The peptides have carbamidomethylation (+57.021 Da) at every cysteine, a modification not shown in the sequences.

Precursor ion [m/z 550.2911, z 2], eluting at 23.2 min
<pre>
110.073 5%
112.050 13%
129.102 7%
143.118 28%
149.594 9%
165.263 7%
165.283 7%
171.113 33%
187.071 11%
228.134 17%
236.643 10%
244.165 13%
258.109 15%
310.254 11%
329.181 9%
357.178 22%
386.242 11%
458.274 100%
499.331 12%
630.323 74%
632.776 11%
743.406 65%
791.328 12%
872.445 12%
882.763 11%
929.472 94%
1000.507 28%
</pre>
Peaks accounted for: y4 (458.27), y9 (929.47), y6 (630.32), y7 (743.41), b2 (171.11), y10 (1000.51), a2 (143.12), b4 (357.18), b3 (228.13), int AGQ[+0.9840] (258.11), y8 (872.45), int GQ[+0.9840] (187.07), a4 (329.18)
Match: VAGQ[+0.9840]IGDPSVR - almost certain
PTMs: deamidation on Q4
Chemical formula: C46H78N14O17
Calculated monoisotopic mass: 1098.5669 Da
Cleavages seen: 6 of 10
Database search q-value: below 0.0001
Source protein: Carbon monoxide dehydrogenase medium chain (cutM1, A0A0D8FX23)
Location: 96-106
Neutral mass: 1098.568 Da
Order not shown by the fragments: G6-D7, P8-R11

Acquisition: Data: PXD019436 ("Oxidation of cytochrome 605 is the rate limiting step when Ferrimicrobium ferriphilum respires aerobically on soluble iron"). The sample derives from Ferrimicrobium acidiphilum DSM 19497. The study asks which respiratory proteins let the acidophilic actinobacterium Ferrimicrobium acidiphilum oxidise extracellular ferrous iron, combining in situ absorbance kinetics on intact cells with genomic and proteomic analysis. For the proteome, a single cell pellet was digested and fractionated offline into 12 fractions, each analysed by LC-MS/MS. The proteins were cleaved with trypsin. The peptide ions were fragmented by HCD; the mass spectrometer was Orbitrap Fusion.